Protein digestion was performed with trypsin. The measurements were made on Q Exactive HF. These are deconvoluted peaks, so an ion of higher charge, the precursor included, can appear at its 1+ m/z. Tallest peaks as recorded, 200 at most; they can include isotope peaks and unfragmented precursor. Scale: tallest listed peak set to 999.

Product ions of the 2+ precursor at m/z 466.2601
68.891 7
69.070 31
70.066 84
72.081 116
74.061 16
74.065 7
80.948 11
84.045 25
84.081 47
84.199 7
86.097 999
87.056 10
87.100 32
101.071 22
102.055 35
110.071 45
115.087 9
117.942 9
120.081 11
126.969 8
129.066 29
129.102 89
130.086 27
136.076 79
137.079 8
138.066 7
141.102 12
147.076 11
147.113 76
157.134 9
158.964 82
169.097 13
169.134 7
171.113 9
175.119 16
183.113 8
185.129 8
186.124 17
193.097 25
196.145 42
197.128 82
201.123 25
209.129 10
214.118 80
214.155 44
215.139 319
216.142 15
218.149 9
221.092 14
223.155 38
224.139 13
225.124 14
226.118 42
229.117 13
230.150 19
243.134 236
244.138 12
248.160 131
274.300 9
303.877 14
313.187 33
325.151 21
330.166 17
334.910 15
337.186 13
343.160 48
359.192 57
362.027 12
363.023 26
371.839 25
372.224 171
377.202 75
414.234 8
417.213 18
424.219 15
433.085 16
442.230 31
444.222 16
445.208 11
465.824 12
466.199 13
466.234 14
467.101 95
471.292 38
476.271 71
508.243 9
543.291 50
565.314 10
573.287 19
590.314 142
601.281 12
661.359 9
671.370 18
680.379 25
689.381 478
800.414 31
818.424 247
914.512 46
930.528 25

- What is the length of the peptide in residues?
  It has 8 residues.

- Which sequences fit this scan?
  - IEVNVETK | firm, 99%

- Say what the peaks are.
  - imm L/I, 86.097
- y6+, 689.381
- a2+, 215.139
- y7+, 818.424
- b2+, 243.134
- y5+, 590.314
- y2+, 248.160
- imm V, 72.081
- y1-H2O+, 129.102
- VN internal, 214.118
- y1+, 147.113
- y3+, 377.202
- y4+, 476.271
- y3-H2O+, 359.192
- EVN internal, 343.160
- imm K-NH3, 84.081
- imm E, 102.055
- VNV internal, 313.187
- imm L/I isotope, 87.100
- EVNV internal, 442.230
- y7-H2O+, 800.414
- y1-NH3+, 130.086
- imm E-H2O, 84.045
- EV-CO internal, 201.123
- EVN-H2O internal, 325.151
- y2-H2O+, 230.150
- y5-NH3+, 573.287
- y6-H2O+, 671.370
- VET internal, 330.166
- VN-CO internal, 186.124
- imm T, 74.061
- a2+ isotope, 216.142
- b2-H2O+, 225.124
- EV internal, 229.117
- b2+ isotope, 244.138
- imm N, 87.056

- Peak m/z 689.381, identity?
  Identity of m/z 689.381: y6+ - the last 6 residues (VNVETK), charge 1+.

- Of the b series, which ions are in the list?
  b2.